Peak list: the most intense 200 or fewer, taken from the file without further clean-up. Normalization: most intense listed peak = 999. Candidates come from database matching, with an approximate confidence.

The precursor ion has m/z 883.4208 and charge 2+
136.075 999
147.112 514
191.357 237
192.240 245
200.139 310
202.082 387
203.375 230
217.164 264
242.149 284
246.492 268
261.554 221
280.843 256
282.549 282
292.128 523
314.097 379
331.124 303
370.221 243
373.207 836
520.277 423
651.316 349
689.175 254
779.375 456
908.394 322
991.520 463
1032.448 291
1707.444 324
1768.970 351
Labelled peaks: [(147.112, "y1 +K"), (373.207, "y3 +PE"), (520.277, "y4 +F"), (651.316, "y5 +M"), (779.375, "y6 +Q"), (991.520, "y8 +VI"), (202.082, "b2 +SN"), (331.124, "b3 +E"), (314.097, "b3-NH3"), (242.149, "internal IQ")]
Candidate: SNESDLEVIQMFPEK (confident)
Formula: C76H120N18O28S | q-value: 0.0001 | Organism: Sparus aurata

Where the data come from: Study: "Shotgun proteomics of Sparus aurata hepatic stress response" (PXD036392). Sample from Sparus aurata. Recorded for this sample: material: liver; trial: hypoxia; time: 48 h. Digest: trypsin. Instrument for these spectra: Q Exactive.